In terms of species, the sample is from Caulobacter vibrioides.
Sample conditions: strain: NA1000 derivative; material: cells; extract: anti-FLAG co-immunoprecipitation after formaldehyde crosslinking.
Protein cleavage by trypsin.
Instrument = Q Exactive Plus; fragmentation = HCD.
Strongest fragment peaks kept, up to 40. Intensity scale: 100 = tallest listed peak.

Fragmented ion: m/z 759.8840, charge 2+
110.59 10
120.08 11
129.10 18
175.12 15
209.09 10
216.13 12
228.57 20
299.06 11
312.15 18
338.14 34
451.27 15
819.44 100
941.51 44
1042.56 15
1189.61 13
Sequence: [Gln->pyro-Glu]-QPEFSKPVGDYIR (confidence 0.90)
Precursor error: +1.3 ppm; Explained intensity: 57%; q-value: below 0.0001; Protein: Membrane-bound lytic murein transglycosylase B (CCNA_03431, A0A0H3CBK3); Position in protein: 100-112; Neutral mass: 1517.753 Da; Order taken from the database: Q1-P2, F4-K6, P7-D10, Y11-I12
Fragment matches:
110.59 10 ?
120.08 11 imm(F)
129.10 18 ?
175.12 15 y1+
209.09 10 b2+
216.13 12 internal SK
228.57 20 ?
299.06 11 ?
312.15 18 ?
338.14 34 b3+
451.27 15 y3+
819.44 100 y7+
941.51 44 ?
1042.56 15 ?
1189.61 13 ?